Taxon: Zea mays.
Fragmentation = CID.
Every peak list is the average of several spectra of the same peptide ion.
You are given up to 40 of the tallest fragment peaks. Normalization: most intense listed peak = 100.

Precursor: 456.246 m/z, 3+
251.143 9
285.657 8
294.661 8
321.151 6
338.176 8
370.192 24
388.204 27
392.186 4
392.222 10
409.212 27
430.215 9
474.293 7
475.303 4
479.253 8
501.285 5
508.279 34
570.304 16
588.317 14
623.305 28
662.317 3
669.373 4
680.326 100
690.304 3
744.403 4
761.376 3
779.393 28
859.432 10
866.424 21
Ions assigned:
338.176 y2+ +YR
409.212 y3+ +A
508.279 y4+ +V
623.305 y5+ +D
680.326 y6+ +G
779.393 y7+ +V
866.424 y8+ +S
251.143 b2+ +HL
388.204 b3+ +H
501.285 b4+ +L
588.317 b5+ +S
294.661 b5++
744.403 b7+ +VG
859.432 b8+ +D
430.215 b8++
321.151 y2-NH3+
392.186 y3-NH3+
662.317 y6-H2O+
761.376 y7-H2O+
370.192 b3-H2O+
570.304 b5-H2O+
285.657 b5-H2O++
669.373 b6-H2O+
Top hit: HLHLSVGDVAYR
Probability correct: 0.99
Modified residues: none
Matched intensity: 93%
Backbone bonds with an ion: 9 of 11